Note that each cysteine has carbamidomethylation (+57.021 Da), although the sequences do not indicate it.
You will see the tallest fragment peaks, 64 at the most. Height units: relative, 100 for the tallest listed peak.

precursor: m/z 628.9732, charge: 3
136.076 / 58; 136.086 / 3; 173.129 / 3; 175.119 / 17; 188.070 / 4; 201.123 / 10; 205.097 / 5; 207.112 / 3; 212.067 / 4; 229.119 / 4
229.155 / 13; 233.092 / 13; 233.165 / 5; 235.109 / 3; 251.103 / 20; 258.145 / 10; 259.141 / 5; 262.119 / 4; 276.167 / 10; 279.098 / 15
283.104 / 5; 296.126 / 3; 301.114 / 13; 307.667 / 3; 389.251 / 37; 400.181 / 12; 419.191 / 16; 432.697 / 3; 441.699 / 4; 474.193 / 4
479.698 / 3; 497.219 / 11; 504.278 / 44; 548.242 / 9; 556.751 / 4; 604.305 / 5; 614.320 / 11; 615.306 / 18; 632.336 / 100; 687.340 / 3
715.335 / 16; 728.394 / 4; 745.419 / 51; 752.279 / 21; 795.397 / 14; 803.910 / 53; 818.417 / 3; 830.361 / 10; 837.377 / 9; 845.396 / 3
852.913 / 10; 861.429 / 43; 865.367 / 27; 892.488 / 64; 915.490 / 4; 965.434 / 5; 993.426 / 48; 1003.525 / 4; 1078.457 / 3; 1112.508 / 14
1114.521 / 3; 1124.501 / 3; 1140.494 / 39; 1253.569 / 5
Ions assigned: 136.076 [immonium Y], 175.119 [y1], 201.123 [internal-DI-CO], 229.119 [internal-DI], 251.103 [a2], 259.141 [y2-NH3], 276.167 [y2], 279.098 [b2], 307.667 [y5-H2O^2], 389.251 [y3], 474.193 [internal-DSDR], 497.219 [b8^2], 504.278 [y4], 614.320 [y5-H2O], 615.306 [y5-NH3], 632.336 [y5], 728.394 [y6-NH3], 745.419 [y6], 752.279 [b6], 795.397 [y13-NH3^2], 803.910 [y13^2], 837.377 [a7], 852.913 [y14-NH3^2], 861.429 [y14^2], 865.367 [b7], 892.488 [y7], 965.434 [a8], 993.426 [b8], 1003.525 [y8-NH3], 1140.494 [b9], 1253.569 [b10]
Match: YDSDRDIQFLQDITR, probability 0.99
PTMs: none
Mass error: -1.9 ppm
Bonds covered: 11 of 14
Protein: Beta-klotho (KLB, Q86Z14)
Organism: Homo sapiens
Precursor neutral mass: 1883.898 Da
Order not shown by the fragments: S3-D6

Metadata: The sample was sourced from Homo sapiens. Experimental condition: run type: fraction series; strain: Hep3B; material: cells; health: hepatocellular carcinoma; method: Q Exactive, data-dependent LC-MS/MS; fraction: fraction 4. The experiment used HCD for fragmentation.